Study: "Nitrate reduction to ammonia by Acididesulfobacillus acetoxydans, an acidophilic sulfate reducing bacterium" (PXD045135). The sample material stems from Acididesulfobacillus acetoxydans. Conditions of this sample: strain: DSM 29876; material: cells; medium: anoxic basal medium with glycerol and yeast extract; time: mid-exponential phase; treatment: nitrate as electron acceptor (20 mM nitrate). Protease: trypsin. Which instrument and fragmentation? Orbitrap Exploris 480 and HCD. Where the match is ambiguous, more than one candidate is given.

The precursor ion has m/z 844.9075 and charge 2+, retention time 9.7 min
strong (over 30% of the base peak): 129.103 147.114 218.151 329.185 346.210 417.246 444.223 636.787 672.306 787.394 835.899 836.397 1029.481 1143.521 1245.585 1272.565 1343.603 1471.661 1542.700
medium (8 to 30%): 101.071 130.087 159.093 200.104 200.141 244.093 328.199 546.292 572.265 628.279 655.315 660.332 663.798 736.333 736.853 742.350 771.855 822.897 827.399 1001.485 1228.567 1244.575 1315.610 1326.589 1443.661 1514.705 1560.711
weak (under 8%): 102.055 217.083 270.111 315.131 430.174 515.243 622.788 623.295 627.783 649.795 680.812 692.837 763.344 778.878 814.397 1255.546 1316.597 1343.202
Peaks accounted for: 147.114 = y1, 218.151 = y2, 346.210 = y3, 417.246 = y4, 546.292 = y5, 660.332 = y6, 1245.585 = y11, 623.295 = y11^2+, 787.394 = y14^2+, 217.083 = b2, 444.223 = b4, 655.315 = b6, 742.350 = b7, 1029.481 = b9, 515.243 = b9^2+, 1143.521 = b10, 572.265 = b10^2+, 1272.565 = b11, 636.787 = b11^2+, 1343.603 = b12, 672.306 = b12^2+, 1471.661 = b13, 736.333 = b13^2+, 1542.700 = b14, 771.855 = b14^2+, 129.103 = y1-H2O, 130.087 = y1-NH3, 200.141 = y2-H2O, 328.199 = y3-H2O, 329.185 = y3-NH3, 1228.567 = y11-NH3, 692.837 = y12-NH3^2+, 778.878 = y14-NH3^2+, 270.111 = b3-H2O, 1255.546 = b11-NH3, 627.783 = b11-H2O^2+, 628.279 = b11-NH3^2+, 1326.589 = b12-NH3, 663.798 = b12-NH3^2+, 763.344 = b14-NH3^2+, 1001.485 = a9, 1244.575 = a11, 1315.610 = a12, 1443.661 = a13, 1514.705 = a14, 835.899 = precursor-H2O^2+, 836.397 = precursor-NH3^2+, 200.104 = internal AQ, 244.093 = internal NE, 315.131 = internal NEA, 430.174 = internal WNE, 101.071 = imm. Q, 102.055 = imm. E, 159.093 = imm. W
Putative peptide: DTARPNSTWNEAQAK
ID confidence: 99%
Alternative assignments: none close
Modifications: none
Source protein: Cytochrome-c oxidase (DEACI_0711, A0A8S0WEF1)
Position in protein: 510-524
Order not fixed by the main ion series: A3-R4, P5-N6, T8-W9